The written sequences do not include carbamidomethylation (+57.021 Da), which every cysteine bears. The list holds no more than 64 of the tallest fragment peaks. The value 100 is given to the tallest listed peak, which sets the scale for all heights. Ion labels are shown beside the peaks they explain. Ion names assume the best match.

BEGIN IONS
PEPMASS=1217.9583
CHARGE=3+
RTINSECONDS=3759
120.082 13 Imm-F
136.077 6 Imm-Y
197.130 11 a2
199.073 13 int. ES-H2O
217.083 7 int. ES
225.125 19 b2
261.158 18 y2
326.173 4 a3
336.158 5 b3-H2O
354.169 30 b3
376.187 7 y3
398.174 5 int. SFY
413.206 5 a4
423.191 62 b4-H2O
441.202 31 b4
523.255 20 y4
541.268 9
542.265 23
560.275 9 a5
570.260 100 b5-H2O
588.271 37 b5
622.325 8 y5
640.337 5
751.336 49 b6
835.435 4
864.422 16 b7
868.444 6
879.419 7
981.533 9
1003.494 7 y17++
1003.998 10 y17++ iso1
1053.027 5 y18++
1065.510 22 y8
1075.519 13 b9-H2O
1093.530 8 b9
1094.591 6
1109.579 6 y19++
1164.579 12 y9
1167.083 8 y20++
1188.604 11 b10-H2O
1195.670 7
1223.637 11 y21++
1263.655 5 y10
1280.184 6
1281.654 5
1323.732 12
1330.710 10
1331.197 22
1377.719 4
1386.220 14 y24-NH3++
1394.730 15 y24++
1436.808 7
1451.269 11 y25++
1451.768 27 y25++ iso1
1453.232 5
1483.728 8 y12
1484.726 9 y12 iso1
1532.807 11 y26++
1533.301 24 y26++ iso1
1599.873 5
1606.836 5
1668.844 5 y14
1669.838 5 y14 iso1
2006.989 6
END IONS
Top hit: [-17.0265]-QLESFYIQTLLDIVSSYGKGYVVWQEVFDNK
How sure: 99%
Chemical formula: C172H251N37O51
Precursor error: +9.5 ppm
Explained intensity: 82%
Cleavages seen: 21 of 30
Taxon: Homo sapiens
Observed mass: 3650.853 Da
Order not fixed by the main ion series: Q1-L2, Q8-T9, S15-Y17, G18-K19, G20-Y21, W24-E26, N30-K31

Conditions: Material from Homo sapiens was analysed. Proteins were subjected to digestion with trypsin. Tandem mass spectra were obtained by HCD.